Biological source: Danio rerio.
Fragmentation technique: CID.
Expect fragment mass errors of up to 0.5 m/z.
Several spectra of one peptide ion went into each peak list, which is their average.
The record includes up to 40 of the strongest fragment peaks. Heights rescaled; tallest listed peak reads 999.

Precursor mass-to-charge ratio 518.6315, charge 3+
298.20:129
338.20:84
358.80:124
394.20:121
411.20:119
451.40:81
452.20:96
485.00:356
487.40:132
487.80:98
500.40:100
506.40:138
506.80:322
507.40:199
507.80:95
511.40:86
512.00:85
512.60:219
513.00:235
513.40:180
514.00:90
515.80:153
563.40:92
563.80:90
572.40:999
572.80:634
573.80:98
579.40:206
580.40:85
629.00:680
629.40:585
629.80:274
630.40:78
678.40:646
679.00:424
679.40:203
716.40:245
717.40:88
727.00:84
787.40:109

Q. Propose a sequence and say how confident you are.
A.
#1 TPVLLGSVAHQIYR | high

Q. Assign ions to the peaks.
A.
298.20 b3
338.20 y2
358.80 y5++
394.20 y6++ or b4-NH3
411.20 b4
451.40 y3
485.00 y13+++
487.40 y8++
515.80 y9++
563.40 b6-H2O or y10-H2O++
572.40 y10++
579.40 y4
580.40 y4 iso1
629.00 y11++
678.40 y12++
716.40 y5
717.40 y5 iso1
727.00 y13++
787.40 y6